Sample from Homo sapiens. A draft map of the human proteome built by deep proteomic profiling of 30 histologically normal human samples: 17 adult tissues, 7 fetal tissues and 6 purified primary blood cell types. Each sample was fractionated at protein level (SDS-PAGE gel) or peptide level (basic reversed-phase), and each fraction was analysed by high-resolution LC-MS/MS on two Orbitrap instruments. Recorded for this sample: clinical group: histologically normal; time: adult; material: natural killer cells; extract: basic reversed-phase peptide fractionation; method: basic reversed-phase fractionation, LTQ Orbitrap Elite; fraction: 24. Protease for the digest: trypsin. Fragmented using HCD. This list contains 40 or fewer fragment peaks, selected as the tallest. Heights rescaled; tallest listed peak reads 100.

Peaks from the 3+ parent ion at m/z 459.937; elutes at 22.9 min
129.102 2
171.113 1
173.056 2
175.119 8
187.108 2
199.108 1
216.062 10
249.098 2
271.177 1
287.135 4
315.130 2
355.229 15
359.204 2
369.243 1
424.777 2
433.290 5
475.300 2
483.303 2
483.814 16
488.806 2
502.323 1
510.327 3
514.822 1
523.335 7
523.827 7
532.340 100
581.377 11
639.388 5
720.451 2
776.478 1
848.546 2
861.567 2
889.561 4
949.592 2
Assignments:
internal PT-28 171.11
y1 175.12
internal PT 199.11
b2 216.06
y2-17 271.18
a3 287.14
b3 315.13
y9^3+ 355.23
y6^2+ 369.24
y7-17^2+ 424.78
y7^2+ 433.29
y8-17^2+ 475.30
internal PTKR 483.30
y8^2+ 483.81
y9-18^2+ 523.34
y9-17^2+ 523.83
y9^2+ 532.34
y5 581.38
y11^2+ 639.39
y6-17 720.45
y7-17 848.55
y8-17 949.59
Best candidate: [Carbamyl]-GDVPTKRPPVLR (confidence 0.99)
Molecular formula: C60H104N20O17; Cleavages seen: 8 of 11; From protein: Large ribosomal subunit protein eL8 (RPL7A, P62424); Residues: 126-137